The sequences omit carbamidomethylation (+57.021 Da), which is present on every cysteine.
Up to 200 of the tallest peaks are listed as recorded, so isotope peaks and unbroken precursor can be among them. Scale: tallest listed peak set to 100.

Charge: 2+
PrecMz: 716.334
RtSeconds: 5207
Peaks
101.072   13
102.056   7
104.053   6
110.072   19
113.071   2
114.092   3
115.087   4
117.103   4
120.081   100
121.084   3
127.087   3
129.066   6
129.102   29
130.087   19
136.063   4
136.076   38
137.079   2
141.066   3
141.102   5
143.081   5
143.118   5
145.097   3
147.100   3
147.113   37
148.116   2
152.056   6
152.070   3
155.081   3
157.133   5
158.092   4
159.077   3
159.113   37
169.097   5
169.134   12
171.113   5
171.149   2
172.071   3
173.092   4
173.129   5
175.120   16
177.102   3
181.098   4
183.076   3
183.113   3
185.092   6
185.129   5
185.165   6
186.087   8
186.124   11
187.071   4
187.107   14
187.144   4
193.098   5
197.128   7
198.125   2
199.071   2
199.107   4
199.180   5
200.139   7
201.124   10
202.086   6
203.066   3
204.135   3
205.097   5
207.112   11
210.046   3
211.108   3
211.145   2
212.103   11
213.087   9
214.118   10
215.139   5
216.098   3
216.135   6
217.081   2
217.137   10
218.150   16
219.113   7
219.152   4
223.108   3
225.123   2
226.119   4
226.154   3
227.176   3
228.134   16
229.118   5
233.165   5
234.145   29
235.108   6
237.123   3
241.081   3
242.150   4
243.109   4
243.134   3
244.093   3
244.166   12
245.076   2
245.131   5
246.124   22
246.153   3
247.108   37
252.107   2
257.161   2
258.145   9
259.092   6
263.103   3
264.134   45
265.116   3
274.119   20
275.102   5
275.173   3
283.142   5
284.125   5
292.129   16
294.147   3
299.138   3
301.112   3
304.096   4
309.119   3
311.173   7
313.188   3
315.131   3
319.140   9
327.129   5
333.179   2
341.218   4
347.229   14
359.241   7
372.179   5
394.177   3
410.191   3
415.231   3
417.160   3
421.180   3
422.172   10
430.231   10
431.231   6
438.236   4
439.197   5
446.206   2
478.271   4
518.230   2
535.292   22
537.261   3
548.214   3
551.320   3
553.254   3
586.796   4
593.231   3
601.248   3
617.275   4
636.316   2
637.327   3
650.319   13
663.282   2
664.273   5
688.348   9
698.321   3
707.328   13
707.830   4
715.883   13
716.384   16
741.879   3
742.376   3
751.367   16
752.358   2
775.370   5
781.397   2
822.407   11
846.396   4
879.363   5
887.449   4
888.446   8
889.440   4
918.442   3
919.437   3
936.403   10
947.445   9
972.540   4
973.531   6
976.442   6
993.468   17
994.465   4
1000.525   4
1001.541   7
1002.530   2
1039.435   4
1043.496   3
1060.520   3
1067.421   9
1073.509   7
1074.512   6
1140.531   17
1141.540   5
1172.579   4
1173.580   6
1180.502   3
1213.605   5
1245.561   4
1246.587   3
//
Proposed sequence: QYFGNATDGMLSK
Confidence: 99%
Calculated monoisotopic mass: 1430.6500 Da; Intensity explained: 45%; Backbone bonds with an ion: 10 of 12; Taxon: Caenorhabditis elegans
Peaks accounted for:
  101.072 a1
  104.053 immonium M
  120.081 immonium F
  121.084 immonium F isotope
  129.102 y1-H2O
  130.087 y1-NH3
  136.076 immonium Y
  137.079 immonium Y isotope
  145.097 internal AT-CO
  147.113 y1
  148.116 y1 isotope
  155.081 internal AT-H2O
  158.092 internal NA-CO
  172.071 internal GN
  173.092 internal AT
  173.129 internal LS-CO
  177.102 internal FG-CO
  183.113 internal LS-H2O
  186.087 internal NA
  199.071 internal TD-H2O
  201.124 internal LS
  205.097 internal FG
  216.135 y2-H2O
  217.081 internal TD
  217.137 internal ML-CO
  234.145 y2
  243.109 internal GNA
  245.131 internal ML
  264.134 a2
  274.119 b2-H2O
  275.102 b2-NH3
  292.129 b2
  304.096 internal DGM
  319.140 internal FGN
  347.229 y3
  422.172 b3-NH3
  439.197 b3
  478.271 y4
  535.292 y5
  593.231 b5-NH3
  650.319 y6
  664.273 b6-NH3
  707.328 precursor-H2O(2+)
  707.830 precursor-H2O(2+) isotope
  751.367 y7
  822.407 y8
  879.363 b8-H2O
  918.442 y9-H2O
  919.437 y9-H2O isotope
  976.442 y10-NH3
  993.468 y10
  994.465 y10 isotope
  1067.421 b10-H2O
  1140.531 y11
  1141.540 y11 isotope
  1180.502 b11-H2O

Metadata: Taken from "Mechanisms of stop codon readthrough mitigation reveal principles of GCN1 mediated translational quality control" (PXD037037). The study covers Caenorhabditis elegans and Homo sapiens. The proteins underwent trypsin digestion. Run on Q Exactive HF, fragmented with HCD.